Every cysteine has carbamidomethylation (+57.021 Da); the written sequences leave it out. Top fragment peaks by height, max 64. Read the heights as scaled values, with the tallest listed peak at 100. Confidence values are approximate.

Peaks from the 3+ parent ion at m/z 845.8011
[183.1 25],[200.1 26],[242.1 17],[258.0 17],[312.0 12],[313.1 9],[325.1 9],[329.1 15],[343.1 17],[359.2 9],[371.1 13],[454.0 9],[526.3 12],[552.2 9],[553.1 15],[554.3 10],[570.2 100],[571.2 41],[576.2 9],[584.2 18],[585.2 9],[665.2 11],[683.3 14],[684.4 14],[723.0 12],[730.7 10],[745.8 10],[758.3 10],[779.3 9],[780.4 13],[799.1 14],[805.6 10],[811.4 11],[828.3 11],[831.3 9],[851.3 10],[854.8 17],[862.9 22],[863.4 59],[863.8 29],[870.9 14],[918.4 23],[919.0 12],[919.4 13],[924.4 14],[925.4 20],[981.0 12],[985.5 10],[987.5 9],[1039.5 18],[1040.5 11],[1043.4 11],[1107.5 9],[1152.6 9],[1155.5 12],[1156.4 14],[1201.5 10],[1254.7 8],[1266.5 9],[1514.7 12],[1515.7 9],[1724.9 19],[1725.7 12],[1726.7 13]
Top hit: AQEAGILQPISSSTLNNKIPANLR
How sure: probable, 90%
Calculated monoisotopic mass: 2534.3816 Da | Precursor mass error: -0.1 ppm | Intensity explained: 35% | Bonds covered: 6 of 23 | Source protein: Extracellular solute-binding protein, family 1 (Tery_3377, Q10Z45) | Residues: 99-122 | Species: Trichodesmium erythraeum | Order not shown by the fragments: A1-Q2, A4-I10, S11-T14, N17-R24
Peak labels:
b2-NH3+: 183.1
b2+: 200.1
b3-NH3+: 312.0
b3+: 329.1
b6-H2O+ or y5-H2O+: 552.2
y5+ or b6+: 570.2
b7-H2O+ or y6-H2O+: 665.2
b7+ or y6+: 683.3
y14++: 758.3
b8+ or y7+: 811.4
b17++ or y16++: 862.9
y8+: 925.4
y9+: 1039.5
y9+ M+1: 1040.5
y10+: 1152.6
y14+: 1514.7
y14+ M+1: 1515.7
y16+ or b17+: 1724.9

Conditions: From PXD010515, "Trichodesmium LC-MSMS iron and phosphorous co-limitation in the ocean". The sample is from Trichodesmium erythraeum IMS101. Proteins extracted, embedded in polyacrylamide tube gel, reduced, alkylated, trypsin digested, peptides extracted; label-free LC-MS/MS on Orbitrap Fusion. The sample: strain: IMS101. The proteins had been digested by trypsin. MS used: Orbitrap Fusion. Low-resolution MS/MS; allow 0.5 m/z on fragment masses.